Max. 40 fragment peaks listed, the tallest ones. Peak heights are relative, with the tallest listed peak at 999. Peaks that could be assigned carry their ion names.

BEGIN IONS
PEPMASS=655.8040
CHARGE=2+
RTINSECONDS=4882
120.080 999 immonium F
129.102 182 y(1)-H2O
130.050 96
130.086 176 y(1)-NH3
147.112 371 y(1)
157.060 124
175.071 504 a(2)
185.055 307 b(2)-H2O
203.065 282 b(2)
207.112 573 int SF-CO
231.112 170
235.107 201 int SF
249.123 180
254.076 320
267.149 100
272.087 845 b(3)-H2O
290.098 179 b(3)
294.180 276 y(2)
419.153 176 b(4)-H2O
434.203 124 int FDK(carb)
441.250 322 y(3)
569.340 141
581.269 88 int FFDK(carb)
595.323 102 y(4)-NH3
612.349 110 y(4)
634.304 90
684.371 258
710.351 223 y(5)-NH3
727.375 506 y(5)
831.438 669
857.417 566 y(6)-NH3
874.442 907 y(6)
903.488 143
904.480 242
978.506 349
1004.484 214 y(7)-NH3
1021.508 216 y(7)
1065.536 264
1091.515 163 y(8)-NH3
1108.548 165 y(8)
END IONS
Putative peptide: DSSFFDK(carb)FFK (0.90)
PTMs: carbamylation on K7
Formula: C63H83N13O18
Theoretical neutral mass: 1309.5979 Da
Mass error: -3.4 ppm
Explained intensity: 74%
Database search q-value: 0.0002
From protein: Breast carcinoma-amplified sequence 1 (BCAS1, O75363)
Protein positions: 190-199
Measured neutral mass: 1309.593 Da

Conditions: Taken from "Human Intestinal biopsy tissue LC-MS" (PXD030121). The origin of the sample is Homo sapiens. Experimental condition: material: colon biopsy tissue; clinical group: severe ulcerative colitis; treatment: none (no infliximab history). Enzyme used for proteolysis: trypsin. The mass spectrometer used was Orbitrap Exploris 480, with HCD as the fragmentation method.